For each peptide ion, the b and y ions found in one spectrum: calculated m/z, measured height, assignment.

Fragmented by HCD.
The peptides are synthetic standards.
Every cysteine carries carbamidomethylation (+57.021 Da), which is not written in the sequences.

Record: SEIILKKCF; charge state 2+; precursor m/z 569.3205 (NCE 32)
166.086	17	y1+
217.082	100	b2+
326.117	20	y2+
330.166	53	b3+
404.741	12	y6++
443.250	13	b4+
454.212	36	y3+
461.283	38	y7++
486.781	7	b8++
525.804	6	y8++
582.307	40	y4+
695.391	57	y5+
808.475	56	y6+
921.559	25	y7+

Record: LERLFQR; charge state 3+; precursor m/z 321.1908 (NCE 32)
175.119	79	y1+
303.178	28	y2+
360.219	43	y5++
399.235	20	b3+
424.741	100	y6++
450.246	49	y3+
512.319	3	b4+
563.330	54	y4+

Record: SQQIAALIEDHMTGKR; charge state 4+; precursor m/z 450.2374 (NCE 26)
175.119	7	y1+
216.098	12	b2+
344.156	15	b3+
360.235	2	y3+
362.850	7	y9+++
365.195	15	y6++
400.545	5	y10+++
422.708	16	y7++
424.224	4	y11+++
457.241	19	b4+
461.283	8	y4+
487.230	55	y8++
528.278	15	b5+
543.772	100	y9++
592.324	12	y5+
599.315	23	b6+
600.314	47	y10++
635.832	40	y11++
671.351	14	y12++
712.399	6	b7+
729.382	8	y6+
844.409	7	y7+
973.452	6	y8+

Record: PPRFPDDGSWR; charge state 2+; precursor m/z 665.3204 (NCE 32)
175.119	57	y1+
351.214	11	b3+
505.252	100	y4+
568.268	26	y9++
616.794	25	y10++
620.279	53	y5+
710.362	42	b6+
825.389	61	b7+
832.358	21	y7+
969.442	10	b9+
979.427	24	y8+
1155.522	7	b10+

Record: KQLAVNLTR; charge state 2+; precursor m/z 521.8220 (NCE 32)
175.119	7	y1+
257.161	9	b2+
276.167	3	y2+
370.245	7	b3+
389.251	2	y3+
441.282	3	b4+
457.775	2	y8++
503.294	16	y4+
540.350	2	b5+
602.362	17	y5+
673.399	45	y6+
786.483	100	y7+
914.542	63	y8+

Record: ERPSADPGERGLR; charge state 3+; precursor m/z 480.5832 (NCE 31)
175.119	1	y1+
251.166	1	y4++
286.151	2	b2+
392.725	100	y7++
577.799	2	y11++
656.300	25	b6+

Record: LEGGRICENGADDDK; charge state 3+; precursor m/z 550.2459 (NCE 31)
147.113	5	y1+
243.134	13	b2+
262.140	14	y2+
377.167	6	y3+
492.194	4	y4+
563.231	2	y5+
620.252	4	y6+
675.291	2	y12++
703.802	100	y13++
734.295	3	y7+
768.323	48	y14++
915.435	2	b8+

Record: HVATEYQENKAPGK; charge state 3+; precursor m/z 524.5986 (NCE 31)
147.113	16	y1+
204.134	18	y2+
237.135	74	b2+
301.187	100	y3+
307.685	9	y6++
308.172	10	b3+
351.166	7	b6++
372.224	33	y4+
409.219	13	b4+
415.196	3	b7++
436.235	6	y8++
500.319	10	y5+
517.767	14	y9++
538.262	99	b5+
582.288	7	y10++
614.362	27	y6+
632.812	12	y11++
636.304	20	b11++
668.331	47	y12++
684.831	3	b12++
701.325	41	b6+
713.341	5	b13++
717.865	17	y13++
743.405	38	y7+
829.384	16	b7+
871.463	15	y8+
958.427	10	b8+
1034.526	8	y9+
1072.469	6	b9+
1163.569	3	y10+

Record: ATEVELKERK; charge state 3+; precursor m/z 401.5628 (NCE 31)
147.113	73	y1+
173.092	30	b2+
280.679	4	y4++
303.214	20	y2+
337.221	42	y5++
401.203	9	b4+
401.743	51	y6++
432.257	45	y3+
451.277	92	y7++
515.798	86	y8++
560.352	48	y4+
566.322	100	y9++
673.436	45	y5+
802.478	44	y6+
901.547	15	y7+

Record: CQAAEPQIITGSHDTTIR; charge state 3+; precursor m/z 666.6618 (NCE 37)
175.119	25	y1+
288.203	4	y2+
289.096	56	b2+
360.134	44	b3+
371.696	9	y6++
389.251	5	y3+
415.212	3	y7++
431.171	12	b4+
443.723	8	y8++
490.298	43	y4+
494.246	14	y9++
550.788	6	y10++
560.213	20	b5+
605.325	17	y5+
607.330	8	y11++
671.360	3	y12++
719.886	17	y13++
742.384	15	y6+
785.325	9	b7+
829.416	15	y7+
886.438	51	y8+
898.409	2	b8+
912.433	1	b17++
987.485	100	y9+
1100.569	66	y10+
1213.654	29	y11+
1341.712	4	y12+
1438.765	6	y13+

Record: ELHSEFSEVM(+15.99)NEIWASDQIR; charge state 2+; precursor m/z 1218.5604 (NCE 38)
175.119	26	y1+
288.203	9	y2+
380.193	100	b3+
416.262	66	y3+
467.225	22	b4+
531.289	9	y4+
596.267	26	b5+
618.321	23	y5+
689.358	32	y6+
743.336	15	b6+
830.368	5	b7+
875.437	58	y7+
959.411	12	b8+
988.521	28	y8+
1058.479	11	b9+
1117.564	14	y9+
1231.607	19	y10+
1561.684	3	b13+

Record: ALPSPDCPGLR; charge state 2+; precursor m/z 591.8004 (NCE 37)
175.119	10	y1+
185.128	7	b2+
301.658	2	y5++
345.224	3	y3+
407.697	71	y7++
442.277	32	y4+
451.213	11	y8++
499.740	7	y9++
602.308	80	y5+
717.335	33	y6+
814.388	100	y7+
901.420	39	y8+
998.472	40	y9+

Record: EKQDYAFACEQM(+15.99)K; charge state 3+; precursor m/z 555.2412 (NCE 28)
147.113	5	y1+
294.148	13	y2+
356.144	23	y5++
391.662	19	y6++
422.207	11	y3+
441.703	4	b7++
465.196	20	y7++
501.230	7	b4+
551.249	33	y4+
664.294	9	b5+
711.280	89	y5+
735.331	35	b6+
782.317	100	y6+
882.399	13	b7+
929.386	42	y7+
953.436	4	b8+